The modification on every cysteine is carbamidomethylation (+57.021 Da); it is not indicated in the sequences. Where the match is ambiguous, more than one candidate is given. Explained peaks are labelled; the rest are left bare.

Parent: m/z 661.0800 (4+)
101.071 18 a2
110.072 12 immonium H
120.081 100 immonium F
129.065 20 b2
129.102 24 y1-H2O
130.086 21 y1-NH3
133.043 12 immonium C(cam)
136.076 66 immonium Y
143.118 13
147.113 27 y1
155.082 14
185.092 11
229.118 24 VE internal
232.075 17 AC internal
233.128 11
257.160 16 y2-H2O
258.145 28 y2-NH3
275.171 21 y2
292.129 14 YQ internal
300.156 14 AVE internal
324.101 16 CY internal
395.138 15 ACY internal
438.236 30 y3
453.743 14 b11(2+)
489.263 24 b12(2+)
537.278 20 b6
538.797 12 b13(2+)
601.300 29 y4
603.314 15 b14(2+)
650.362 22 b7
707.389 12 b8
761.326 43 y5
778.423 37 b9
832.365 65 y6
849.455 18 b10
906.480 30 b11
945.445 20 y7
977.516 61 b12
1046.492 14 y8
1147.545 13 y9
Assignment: GATGHLLGAAGAVEAAFTTLACYYQK (confidence 0.99)
PTMs: only the fixed ones; Calculated monoisotopic mass: 2640.3006 Da; Precursor error: -3.7 ppm; Explained intensity: 95%; Source protein: 3-oxoacyl-[acyl-carrier-protein] synthase, mitochondrial (OXSM, Q9NWU1); Protein positions: 381-406; Taxon: Homo sapiens; Neutral mass: 2640.291 Da; Order not fixed by the main ion series: G1-A2, T3-L6, A15-F17

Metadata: The sample originates from Homo sapiens. The sample: material: ejaculated spermatozoa. Protein digestion was performed with trypsin. The experiment used HCD for fragmentation.